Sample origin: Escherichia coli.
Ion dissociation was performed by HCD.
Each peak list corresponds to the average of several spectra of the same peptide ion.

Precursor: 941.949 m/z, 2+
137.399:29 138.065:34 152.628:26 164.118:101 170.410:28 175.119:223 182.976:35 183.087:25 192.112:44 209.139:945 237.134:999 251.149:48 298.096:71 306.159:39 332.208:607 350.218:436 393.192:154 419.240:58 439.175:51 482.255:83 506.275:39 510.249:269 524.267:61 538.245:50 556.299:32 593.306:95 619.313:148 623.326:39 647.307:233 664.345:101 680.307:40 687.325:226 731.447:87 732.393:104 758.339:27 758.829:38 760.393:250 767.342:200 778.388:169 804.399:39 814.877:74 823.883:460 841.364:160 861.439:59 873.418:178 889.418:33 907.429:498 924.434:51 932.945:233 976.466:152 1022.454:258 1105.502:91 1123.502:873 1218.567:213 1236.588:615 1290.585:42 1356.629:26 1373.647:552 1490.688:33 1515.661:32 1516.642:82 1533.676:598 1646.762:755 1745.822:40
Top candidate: HVIC[Carbamidomethyl]HLTDENASISMR
How sure: 99%
Molecular formula: C77H127N25O26S2
Monoisotopic mass: 1881.8826 Da
Matched intensity: 93%
Cleavages seen: 15 of 15
Order not shown by the fragments: none
Assigned peaks: {"175.119": "y1+", "209.139": "a2+", "237.134": "b2+", "251.149": "internal-HL", "298.096": "internal-C[Carbamidomethyl]H", "306.159": "y2+", "332.208": "b3-H2O+", "350.218": "b3+", "393.192": "y3+", "482.255": "a4+", "506.275": "y4+", "510.249": "b4+", "524.267": "internal-IC[Carbamidomethyl]HL", "593.306": "y5+", "619.313": "a5+", "647.307": "b5+", "664.345": "y6+", "680.307": "b12-H2O++", "687.325": "y12++", "732.393": "a6+", "758.339": "y13-H2O++", "758.829": "y13-NH3++", "760.393": "b6+", "767.342": "y13++", "778.388": "y7+", "814.877": "y14-H2O++", "823.883": "y14++", "861.439": "b7+", "873.418": "y15++", "889.418": "y8-H2O+", "907.429": "y8+", "932.945": "p-H2O++", "976.466": "b8+", "1022.454": "y9+", "1105.502": "b9+", "1123.502": "y10+", "1218.567": "y11-H2O+", "1236.588": "y11+", "1290.585": "b11+", "1356.629": "y12-NH3+", "1373.647": "y12+", "1515.661": "y13-H2O+", "1516.642": "y13-NH3+", "1533.676": "y13+", "1646.762": "y14+", "1745.822": "y15+"}